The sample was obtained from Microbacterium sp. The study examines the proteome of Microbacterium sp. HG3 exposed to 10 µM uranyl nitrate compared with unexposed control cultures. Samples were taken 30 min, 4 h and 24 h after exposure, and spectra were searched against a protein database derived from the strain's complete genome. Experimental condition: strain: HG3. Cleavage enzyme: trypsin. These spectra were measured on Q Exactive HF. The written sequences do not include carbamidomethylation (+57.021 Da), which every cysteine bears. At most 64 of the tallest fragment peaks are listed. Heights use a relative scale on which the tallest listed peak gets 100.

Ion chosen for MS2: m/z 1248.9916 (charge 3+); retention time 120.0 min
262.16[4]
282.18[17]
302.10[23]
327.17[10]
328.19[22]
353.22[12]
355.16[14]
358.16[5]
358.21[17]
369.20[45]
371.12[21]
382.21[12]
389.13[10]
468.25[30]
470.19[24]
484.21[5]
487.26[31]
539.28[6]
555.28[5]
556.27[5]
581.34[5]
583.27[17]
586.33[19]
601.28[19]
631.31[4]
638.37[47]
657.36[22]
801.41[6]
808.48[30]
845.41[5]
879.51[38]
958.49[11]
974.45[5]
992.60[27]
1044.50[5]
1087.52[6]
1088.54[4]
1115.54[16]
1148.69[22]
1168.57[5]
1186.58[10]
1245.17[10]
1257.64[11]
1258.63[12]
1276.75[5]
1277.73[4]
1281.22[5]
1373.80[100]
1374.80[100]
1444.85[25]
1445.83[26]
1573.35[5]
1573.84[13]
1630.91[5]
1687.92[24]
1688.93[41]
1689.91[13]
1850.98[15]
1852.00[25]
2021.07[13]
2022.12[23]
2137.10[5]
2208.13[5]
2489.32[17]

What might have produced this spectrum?
1. VLDEGSPFLEVAPLAADGLYGGEAPGAGVIAGIGLVHGR [99%]

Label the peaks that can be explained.
282.18 -> internal APL | 302.10 -> internal DEG | 328.19 -> b3 | 353.22 -> internal APLA | 355.16 -> internal GEAP | 358.21 -> internal PFL | 369.20 -> y3 | 382.21 -> internal PGAGV | 389.13 -> internal DEGS | 487.26 -> internal PFLE | 581.34 -> y5 | 583.27 -> b6-H2O | 586.33 -> internal PFLEV | 601.28 -> b6 | 638.37 -> y6 | 657.36 -> internal PFLEVA | 808.48 -> y8 | 845.41 -> b8 | 879.51 -> y9 | 958.49 -> b9 | 992.60 -> y10 | 1087.52 -> b10 | 1148.69 -> y12 | 1168.57 -> b11-H2O | 1186.58 -> b11 | 1257.64 -> b12 | 1258.63 -> b12 isotope | 1276.75 -> y14 | 1373.80 -> y15 | 1374.80 -> y15 isotope | 1444.85 -> y16 | 1630.91 -> y18 | 1687.92 -> y19 | 1688.93 -> y19 isotope | 1850.98 -> y20 | 2021.07 -> y22